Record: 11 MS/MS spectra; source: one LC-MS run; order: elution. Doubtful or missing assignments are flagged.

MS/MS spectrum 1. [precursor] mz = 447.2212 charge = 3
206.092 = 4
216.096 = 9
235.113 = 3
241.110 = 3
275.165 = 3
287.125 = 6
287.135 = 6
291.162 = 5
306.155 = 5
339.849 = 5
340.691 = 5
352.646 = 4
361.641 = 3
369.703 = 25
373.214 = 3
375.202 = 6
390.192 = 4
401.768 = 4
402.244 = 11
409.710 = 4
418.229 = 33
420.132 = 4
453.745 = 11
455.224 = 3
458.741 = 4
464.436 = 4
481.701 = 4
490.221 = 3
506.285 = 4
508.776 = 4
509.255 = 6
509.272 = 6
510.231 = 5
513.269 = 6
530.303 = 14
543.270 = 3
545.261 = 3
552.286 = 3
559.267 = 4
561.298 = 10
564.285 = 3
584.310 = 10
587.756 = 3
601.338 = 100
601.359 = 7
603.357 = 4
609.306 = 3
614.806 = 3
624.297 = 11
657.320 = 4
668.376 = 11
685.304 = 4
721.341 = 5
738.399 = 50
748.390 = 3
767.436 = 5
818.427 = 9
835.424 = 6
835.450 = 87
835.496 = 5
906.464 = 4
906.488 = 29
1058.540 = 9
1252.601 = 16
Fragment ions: 216.096 is SQ internal, 287.135 is SQA internal, 306.155 is APH internal, 369.703 is y6++, 402.244 is y3, 418.229 is y7++, 453.745 is y8++, 530.303 is y4, 552.286 is y10-H2O++, 561.298 is y10++, 584.310 is y5-NH3, 601.338 is y5, 738.399 is y6, 818.427 is y7-NH3, 835.450 is y7, 906.488 is y8
Best match: SMSQAPHAQNLR (99%)
Calculated mass: 1338.6463 Da
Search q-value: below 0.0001

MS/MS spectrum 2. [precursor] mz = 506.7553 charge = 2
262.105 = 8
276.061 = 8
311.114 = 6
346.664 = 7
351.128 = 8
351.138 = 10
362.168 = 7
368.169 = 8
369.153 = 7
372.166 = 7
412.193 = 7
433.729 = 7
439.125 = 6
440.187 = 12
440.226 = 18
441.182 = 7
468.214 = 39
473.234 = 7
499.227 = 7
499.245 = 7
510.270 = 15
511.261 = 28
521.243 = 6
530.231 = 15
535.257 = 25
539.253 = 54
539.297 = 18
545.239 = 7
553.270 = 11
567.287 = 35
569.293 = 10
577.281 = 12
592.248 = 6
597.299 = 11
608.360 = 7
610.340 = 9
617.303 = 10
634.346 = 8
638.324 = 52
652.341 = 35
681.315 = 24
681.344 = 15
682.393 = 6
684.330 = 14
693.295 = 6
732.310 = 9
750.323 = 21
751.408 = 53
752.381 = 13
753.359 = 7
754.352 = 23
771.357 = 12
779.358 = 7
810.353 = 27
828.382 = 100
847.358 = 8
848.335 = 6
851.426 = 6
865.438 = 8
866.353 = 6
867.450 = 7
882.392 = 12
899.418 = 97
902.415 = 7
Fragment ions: 262.105 is y2, 369.153 is GSSH internal, 535.257 is b6-H2O, 553.270 is b6, 597.299 is y5, 652.341 is b7, 684.330 is y6, 751.408 is b8, 753.359 is y7-H2O, 771.357 is y7, 828.382 is y8, 865.438 is b9, 882.392 is y9-NH3, 899.418 is y9
Best match: IAGSSHVVNE (99%)
Calculated mass: 1011.4985 Da
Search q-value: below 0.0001

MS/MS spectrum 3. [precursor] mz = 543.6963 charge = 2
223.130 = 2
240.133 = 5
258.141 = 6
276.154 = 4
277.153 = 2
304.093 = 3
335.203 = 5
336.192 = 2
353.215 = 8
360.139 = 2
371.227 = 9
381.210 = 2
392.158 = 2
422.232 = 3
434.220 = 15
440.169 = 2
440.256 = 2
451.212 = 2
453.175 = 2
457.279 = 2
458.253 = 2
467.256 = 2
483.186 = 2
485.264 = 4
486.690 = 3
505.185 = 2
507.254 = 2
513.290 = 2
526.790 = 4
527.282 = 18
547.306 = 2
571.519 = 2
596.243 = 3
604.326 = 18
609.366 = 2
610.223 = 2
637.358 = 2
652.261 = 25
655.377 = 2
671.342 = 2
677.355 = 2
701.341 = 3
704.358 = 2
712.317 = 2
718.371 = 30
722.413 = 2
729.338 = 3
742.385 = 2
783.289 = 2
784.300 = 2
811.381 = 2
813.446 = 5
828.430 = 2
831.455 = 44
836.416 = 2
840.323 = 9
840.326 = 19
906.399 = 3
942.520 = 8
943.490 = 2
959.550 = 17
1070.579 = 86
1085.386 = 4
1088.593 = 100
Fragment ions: 304.093 is b3, 392.158 is y7++, 652.261 is y6, 783.289 is y7, 840.323 is y8
Best match: DMGMGNMHHG (25%)

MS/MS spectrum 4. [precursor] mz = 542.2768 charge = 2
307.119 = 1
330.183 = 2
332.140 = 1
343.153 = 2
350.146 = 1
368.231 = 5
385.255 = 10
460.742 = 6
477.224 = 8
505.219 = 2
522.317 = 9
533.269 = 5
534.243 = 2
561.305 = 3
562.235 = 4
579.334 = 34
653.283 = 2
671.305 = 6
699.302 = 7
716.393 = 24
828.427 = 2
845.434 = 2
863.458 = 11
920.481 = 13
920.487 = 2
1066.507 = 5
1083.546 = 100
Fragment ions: 350.146 is b3-H2O, 368.231 is y3-NH3, 385.255 is y3, 460.742 is y8++, 477.224 is a4, 505.219 is b4, 522.317 is y4, 533.269 is p-H2O++, 534.243 is a5, 562.235 is b5, 579.334 is y5, 671.305 is a6, 699.302 is b6, 716.393 is y6, 863.458 is y7, 920.487 is y8, 1083.546 is p
Best match: YGFHGHPLR (99%)
Calculated mass: 1082.5410 Da
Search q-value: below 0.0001

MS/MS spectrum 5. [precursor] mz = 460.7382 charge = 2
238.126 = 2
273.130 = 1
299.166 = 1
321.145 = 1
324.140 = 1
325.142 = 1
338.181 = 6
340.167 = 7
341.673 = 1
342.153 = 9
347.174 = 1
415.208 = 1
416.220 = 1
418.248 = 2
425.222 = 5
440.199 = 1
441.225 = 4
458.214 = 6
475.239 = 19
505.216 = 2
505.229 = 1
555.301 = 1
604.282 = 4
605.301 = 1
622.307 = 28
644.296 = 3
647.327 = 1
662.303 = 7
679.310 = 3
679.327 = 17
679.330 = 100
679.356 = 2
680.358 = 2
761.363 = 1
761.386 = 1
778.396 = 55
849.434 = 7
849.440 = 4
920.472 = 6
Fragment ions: 299.166 is b4, 338.181 is y2, 340.167 is y5++, 342.153 is GFH internal, 425.222 is y7++, 441.225 is VGFH internal, 458.214 is y3-NH3, 475.239 is y3, 505.216 is GFHY internal, 622.307 is y4, 662.303 is y5-NH3, 679.330 is y5, 761.363 is y6-NH3, 778.396 is y6, 849.434 is y7, 920.472 is p
Best match: AAVGFHYR (99%)
Calculated mass: 919.4664 Da
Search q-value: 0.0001

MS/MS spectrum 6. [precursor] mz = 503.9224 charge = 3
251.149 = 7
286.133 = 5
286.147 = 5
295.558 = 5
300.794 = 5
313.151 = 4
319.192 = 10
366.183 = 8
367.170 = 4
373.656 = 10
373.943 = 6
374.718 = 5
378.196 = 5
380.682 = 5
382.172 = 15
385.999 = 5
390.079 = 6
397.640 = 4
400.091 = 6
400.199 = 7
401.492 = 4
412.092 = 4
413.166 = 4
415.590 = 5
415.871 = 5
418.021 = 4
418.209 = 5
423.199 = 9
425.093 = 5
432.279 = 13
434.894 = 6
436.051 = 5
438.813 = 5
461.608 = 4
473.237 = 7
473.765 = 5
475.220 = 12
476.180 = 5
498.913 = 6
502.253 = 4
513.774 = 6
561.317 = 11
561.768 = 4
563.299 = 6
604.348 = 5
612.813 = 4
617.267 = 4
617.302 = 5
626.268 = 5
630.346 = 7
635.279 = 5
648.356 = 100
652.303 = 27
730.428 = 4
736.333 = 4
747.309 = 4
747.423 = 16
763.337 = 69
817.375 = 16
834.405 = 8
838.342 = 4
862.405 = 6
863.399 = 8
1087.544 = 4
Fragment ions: none made
Best match: no peptide assigned

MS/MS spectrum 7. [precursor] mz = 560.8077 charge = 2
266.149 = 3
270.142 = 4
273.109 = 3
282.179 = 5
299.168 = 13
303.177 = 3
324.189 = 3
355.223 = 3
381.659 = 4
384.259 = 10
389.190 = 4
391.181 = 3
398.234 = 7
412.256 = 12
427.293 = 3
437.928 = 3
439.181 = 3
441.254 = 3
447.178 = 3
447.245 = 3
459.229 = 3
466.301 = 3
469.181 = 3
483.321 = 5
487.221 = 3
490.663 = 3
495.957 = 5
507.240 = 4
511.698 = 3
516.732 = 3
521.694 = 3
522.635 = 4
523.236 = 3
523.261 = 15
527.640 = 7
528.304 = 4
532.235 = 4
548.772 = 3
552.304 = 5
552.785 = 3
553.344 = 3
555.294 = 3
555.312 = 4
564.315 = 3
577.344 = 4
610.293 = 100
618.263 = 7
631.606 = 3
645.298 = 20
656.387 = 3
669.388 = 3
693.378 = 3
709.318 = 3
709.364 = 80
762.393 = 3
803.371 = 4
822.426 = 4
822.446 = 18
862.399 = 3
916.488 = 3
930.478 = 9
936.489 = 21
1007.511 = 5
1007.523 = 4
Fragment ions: 299.168 is b3, 384.259 is a4, 412.256 is b4, 523.261 is y5, 610.293 is y6, 709.364 is y7, 822.446 is y8, 936.489 is y9, 1007.523 is y10
Best match: LANLVSGGAYR (99%)
Calculated mass: 1119.6037 Da
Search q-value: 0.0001

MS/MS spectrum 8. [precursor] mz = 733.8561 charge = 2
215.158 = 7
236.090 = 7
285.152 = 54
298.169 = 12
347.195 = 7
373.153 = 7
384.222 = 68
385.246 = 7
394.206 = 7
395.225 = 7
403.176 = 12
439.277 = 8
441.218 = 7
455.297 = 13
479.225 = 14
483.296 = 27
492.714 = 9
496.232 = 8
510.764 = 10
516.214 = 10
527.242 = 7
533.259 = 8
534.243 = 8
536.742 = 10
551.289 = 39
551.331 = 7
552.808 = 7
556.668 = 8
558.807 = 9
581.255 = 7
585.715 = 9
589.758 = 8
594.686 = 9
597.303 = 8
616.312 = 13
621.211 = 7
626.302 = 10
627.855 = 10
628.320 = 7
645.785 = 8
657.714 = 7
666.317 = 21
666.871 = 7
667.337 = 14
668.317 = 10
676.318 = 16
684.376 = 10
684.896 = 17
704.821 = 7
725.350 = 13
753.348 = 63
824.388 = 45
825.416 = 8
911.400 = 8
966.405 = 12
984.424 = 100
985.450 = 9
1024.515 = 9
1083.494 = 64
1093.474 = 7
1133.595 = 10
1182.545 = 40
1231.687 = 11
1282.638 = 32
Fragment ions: 285.152 is b3, 384.222 is b4, 455.297 is a5, 483.296 is b5, 492.714 is y9++, 551.289 is y5, 626.302 is b6-NH3, 666.317 is y6, 725.350 is p-NH3++, 753.348 is y7, 824.388 is y8, 966.405 is y9-H2O, 984.424 is y9, 1083.494 is y10, 1182.545 is y11
Best match: ANVVVC(cam)ASDGFATR (99%)
Calculated mass: 1465.6984 Da
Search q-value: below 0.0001

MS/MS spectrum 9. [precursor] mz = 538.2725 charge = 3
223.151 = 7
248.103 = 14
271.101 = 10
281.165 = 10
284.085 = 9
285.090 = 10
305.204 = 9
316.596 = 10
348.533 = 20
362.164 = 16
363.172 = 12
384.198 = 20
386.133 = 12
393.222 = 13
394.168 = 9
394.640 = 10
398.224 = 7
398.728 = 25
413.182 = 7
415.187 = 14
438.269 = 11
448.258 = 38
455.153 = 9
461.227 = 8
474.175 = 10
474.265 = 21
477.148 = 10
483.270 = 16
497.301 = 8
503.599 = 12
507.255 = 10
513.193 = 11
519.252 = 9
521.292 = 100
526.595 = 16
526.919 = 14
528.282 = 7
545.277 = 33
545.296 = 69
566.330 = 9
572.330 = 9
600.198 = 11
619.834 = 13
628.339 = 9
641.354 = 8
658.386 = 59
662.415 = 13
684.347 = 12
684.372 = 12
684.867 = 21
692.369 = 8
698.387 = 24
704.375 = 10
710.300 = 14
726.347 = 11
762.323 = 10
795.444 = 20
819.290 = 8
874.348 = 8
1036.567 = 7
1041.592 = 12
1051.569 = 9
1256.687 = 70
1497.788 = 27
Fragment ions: 393.222 is HIAA internal, 398.224 is y7++, 455.153 is b5-H2O, 474.265 is y4, 483.270 is VFVH internal, 521.292 is y9++, 528.282 is y5-NH3, 545.296 is y5, 619.834 is y11-NH3++, 628.339 is y11++, 641.354 is y6-NH3, 658.386 is y6, 692.369 is y12++, 795.444 is y7, 1041.592 is y9, 1497.788 is y14
Best match: DGGQDVFVHIAAVER (99%)
Calculated mass: 1611.8005 Da
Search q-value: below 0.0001

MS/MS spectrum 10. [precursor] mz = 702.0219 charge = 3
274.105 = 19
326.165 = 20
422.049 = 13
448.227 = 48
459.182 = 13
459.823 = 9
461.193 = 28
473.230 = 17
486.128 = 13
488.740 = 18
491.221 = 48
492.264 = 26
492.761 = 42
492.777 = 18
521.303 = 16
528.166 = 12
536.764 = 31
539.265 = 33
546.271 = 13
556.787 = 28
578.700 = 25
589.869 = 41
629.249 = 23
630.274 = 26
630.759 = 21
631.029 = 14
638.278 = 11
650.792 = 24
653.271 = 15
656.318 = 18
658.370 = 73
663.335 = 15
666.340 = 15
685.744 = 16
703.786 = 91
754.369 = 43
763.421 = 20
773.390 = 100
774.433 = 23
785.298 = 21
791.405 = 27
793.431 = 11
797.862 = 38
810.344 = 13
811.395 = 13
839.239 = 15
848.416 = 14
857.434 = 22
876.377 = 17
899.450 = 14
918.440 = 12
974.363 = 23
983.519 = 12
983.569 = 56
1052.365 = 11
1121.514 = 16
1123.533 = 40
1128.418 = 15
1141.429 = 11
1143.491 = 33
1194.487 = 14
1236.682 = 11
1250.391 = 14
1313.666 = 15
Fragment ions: 448.227 is y4, 492.264 is y9++, 546.271 is b5-H2O, 556.787 is y10++, 658.370 is y6, 663.335 is b6, 666.340 is b13++, 773.390 is y7, 791.405 is b7, 848.416 is b8, 918.440 is b9-NH3, 983.519 is y9, 1121.514 is b11, 1313.666 is y13
Best match: HEPVTVQGSGQ(deam)PLDPLMAAR (80%)

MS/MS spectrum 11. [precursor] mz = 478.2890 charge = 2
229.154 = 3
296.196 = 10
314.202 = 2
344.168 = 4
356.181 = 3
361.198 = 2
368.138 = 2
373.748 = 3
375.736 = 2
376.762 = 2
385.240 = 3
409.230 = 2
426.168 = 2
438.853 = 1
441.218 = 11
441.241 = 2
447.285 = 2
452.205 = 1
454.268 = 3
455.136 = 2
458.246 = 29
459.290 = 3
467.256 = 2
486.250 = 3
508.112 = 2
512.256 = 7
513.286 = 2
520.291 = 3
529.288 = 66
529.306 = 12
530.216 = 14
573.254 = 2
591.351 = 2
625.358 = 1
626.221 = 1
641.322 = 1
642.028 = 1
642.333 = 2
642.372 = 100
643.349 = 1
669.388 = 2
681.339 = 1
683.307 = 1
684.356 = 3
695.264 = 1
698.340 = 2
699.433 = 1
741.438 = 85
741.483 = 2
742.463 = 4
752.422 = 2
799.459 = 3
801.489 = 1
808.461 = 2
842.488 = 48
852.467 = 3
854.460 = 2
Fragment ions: 296.196 is b3-H2O, 344.168 is y2-NH3, 361.198 is y2, 458.246 is y3, 512.256 is y4-NH3, 529.288 is y4, 642.372 is y5, 741.438 is y6, 842.488 is y7
Best match: ITVIAPWR (99%)
Calculated mass: 954.5651 Da
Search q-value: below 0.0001

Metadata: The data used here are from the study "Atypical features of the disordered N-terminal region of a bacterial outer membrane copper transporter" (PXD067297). Organism: Caulobacter vibrioides NA1000. Conditions of this sample: strain: NA1000; medium: PYE. The proteins underwent trypsin digestion. Measurements were performed with timsTOF Pro as the instrument.